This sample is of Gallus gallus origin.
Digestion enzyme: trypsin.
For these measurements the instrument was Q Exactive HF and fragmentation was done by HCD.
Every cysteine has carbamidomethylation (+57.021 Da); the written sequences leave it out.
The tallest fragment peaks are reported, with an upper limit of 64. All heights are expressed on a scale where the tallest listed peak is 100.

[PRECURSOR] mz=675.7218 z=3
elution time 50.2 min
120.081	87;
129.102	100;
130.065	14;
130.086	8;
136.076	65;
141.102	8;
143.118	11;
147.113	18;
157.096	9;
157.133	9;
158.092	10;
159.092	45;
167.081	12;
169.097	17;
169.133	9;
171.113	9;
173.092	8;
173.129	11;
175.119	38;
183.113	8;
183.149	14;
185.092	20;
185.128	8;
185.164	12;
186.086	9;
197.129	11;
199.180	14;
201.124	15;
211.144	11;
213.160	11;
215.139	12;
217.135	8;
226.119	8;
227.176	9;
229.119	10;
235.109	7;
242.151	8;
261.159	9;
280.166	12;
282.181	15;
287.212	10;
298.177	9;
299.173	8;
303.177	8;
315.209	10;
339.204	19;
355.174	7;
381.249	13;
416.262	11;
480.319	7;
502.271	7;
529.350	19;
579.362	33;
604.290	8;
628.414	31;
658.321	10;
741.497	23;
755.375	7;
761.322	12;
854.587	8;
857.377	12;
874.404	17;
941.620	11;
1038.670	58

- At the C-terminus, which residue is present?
  The residue is arginine (R).

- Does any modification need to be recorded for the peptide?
  No, there is none to report.

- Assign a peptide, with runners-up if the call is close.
  FGAQNENLLPSILVLLQR
Reliability: 99%

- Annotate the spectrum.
  imm(F) 120.08 | y1-NH3+ 158.09 | y1+ 175.12 | internal-LPS-H2O 280.17 | internal-LPS 298.18 | y2+ 303.18 | y3+ 416.26 | y4+ 529.35 | y5+ 628.41 | y6+ 741.50 | b7+ 761.32 | y7+ 854.59 | b8-NH3+ 857.38 | b8+ 874.40 | y8+ 941.62 | y9+ 1038.67

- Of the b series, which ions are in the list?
  b7 and b8.

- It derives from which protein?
  Coatomer subunit gamma (COPG2, A0A8V0XLV1), residues 478 to 495.

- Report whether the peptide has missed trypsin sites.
  Count: 0.